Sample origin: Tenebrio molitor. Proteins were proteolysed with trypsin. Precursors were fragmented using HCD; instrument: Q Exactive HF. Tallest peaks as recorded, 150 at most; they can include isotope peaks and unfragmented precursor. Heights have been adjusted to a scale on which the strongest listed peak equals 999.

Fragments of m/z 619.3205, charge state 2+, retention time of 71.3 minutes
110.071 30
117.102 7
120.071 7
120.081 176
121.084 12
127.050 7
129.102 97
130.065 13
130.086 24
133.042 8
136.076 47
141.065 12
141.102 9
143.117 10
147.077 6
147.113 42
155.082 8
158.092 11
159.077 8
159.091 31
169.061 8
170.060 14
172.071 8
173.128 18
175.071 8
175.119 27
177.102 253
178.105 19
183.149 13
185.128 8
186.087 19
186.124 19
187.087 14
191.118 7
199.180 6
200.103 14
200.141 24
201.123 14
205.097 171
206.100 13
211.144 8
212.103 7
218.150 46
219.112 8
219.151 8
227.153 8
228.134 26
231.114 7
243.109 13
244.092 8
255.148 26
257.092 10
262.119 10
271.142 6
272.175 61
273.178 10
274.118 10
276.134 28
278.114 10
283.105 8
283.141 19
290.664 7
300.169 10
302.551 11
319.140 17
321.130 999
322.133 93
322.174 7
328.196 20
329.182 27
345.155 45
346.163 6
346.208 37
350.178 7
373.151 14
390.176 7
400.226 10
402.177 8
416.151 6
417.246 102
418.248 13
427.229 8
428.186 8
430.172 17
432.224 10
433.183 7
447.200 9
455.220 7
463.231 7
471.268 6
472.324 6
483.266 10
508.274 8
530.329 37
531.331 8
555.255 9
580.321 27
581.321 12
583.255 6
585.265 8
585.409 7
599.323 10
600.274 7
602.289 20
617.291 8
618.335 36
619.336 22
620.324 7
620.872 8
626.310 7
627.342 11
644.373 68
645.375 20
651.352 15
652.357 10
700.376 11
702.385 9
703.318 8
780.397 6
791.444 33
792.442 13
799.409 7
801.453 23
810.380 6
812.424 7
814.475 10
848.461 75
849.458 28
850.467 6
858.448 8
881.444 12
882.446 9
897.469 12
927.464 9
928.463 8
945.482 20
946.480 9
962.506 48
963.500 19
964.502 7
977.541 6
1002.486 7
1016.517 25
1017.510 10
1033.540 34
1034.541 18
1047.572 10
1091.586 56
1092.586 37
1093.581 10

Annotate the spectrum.
147.113 is y1; 218.150 is y2; 346.208 is y3; 417.246 is y4; 530.329 is y5; 644.373 is y6; 791.444 is y7; 848.461 is y8; 962.506 is y9; 1033.540 is y10; 205.097 is b2; 276.134 is b3; 390.176 is b4; 447.200 is b5; 129.102 is y1-H2O; 130.086 is y1-NH3; 200.141 is y2-H2O; 201.123 is y2-NH3; 328.196 is y3-H2O; 329.182 is y3-NH3; 627.342 is y6-NH3; 945.482 is y9-NH3; 1016.517 is y10-NH3; 187.087 is b2-H2O; 373.151 is b4-NH3; 430.172 is b5-NH3; 1002.486 is b10-H2O; 177.102 is a2; 158.092 is internal-AN-CO; 172.071 is internal-NG; 185.128 is internal-IA; 186.087 is internal-AN; 191.118 is internal-FA-CO; 200.103 is internal-AQ; 219.112 is internal-FA; 228.134 is internal-NI; 243.109 is internal-ANG; 262.119 is internal-FN; 271.142 is internal-AQA; 319.140 is internal-NGF; 427.229 is internal-NIAQ; 432.224 is internal-GFNI; 433.183 is internal-NGFN; 120.081 is imm. F; 121.084 is imm. F 13C; 178.105 is a2 13C; 206.100 is b2 13C; 219.151 is y2 13C; 418.248 is y4 13C; 531.331 is y5 13C; 645.375 is y6 13C; 792.442 is y7 13C; 849.458 is y8 13C; 850.467 is y8 13C2; 946.480 is y9-NH3 13C; 963.500 is y9 13C; 964.502 is y9 13C2; 1034.541 is y10 13C

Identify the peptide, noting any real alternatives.
GFANGFNIAQAK (high, 99%)

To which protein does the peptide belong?
Exuperantia SAM-like domain-containing protein (GEV33_010112, A0A8J6L705), residues 162 to 173.